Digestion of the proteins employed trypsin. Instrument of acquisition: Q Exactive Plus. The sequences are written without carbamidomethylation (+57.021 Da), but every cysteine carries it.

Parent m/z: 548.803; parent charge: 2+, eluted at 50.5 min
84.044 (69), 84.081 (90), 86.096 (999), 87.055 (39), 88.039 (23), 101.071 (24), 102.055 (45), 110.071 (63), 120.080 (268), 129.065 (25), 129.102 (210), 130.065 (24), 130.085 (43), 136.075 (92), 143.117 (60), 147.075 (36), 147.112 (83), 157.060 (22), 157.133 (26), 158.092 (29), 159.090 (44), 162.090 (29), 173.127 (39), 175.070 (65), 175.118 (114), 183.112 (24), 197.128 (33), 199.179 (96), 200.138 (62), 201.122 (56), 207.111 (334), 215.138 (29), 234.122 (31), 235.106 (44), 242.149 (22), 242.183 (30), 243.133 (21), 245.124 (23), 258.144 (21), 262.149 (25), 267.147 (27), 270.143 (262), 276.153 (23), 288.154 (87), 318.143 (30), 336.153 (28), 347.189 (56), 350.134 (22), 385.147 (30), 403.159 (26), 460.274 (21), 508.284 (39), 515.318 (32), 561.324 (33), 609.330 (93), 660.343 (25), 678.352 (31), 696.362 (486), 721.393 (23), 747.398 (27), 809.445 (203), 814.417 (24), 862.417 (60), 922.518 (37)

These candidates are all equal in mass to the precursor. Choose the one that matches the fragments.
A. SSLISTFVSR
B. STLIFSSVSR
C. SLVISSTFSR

Choice A, SSLISTFVSR.

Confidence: firm
Identified fragments:
175.118: y1
262.149: y2
508.284: y4
609.330: y5
696.362: y6
809.445: y7
175.070: b2
288.154: b3
158.092: y1-NH3
245.124: y2-NH3
678.352: y6-H2O
157.060: b2-H2O
270.143: b3-H2O
147.075: a2
173.127: internal-SL-CO
183.112: internal-SL-H2O
201.122: internal-SL
318.143: internal-STF-H2O
336.153: internal-STF
86.096: imm(L/I)
120.080: imm(F)